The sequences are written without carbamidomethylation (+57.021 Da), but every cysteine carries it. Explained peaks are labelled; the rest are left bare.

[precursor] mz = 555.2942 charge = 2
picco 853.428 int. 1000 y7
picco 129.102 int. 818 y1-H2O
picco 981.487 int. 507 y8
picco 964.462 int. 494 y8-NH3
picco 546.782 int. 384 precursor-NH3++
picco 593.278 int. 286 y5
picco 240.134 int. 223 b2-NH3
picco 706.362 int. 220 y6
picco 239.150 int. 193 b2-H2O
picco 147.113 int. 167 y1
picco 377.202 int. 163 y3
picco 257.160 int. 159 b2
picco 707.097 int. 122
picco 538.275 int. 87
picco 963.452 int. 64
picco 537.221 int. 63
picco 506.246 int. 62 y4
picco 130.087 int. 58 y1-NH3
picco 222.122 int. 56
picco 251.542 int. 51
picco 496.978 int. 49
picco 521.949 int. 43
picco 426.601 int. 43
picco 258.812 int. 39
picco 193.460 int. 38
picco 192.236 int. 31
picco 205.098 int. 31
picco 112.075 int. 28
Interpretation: KQFLSETEK
How sure: high, 99%
Modified residues: none
Calculated mass: 1108.5764 Da
Mass error: -2.3 ppm
Intensity explained: 86%
Source protein: Ubiquitin carboxyl-terminal hydrolase isozyme L1 (UCHL1, P09936)
Residues: 115-123

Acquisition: Organism: Homo sapiens. Spectra were acquired by HCD fragmentation.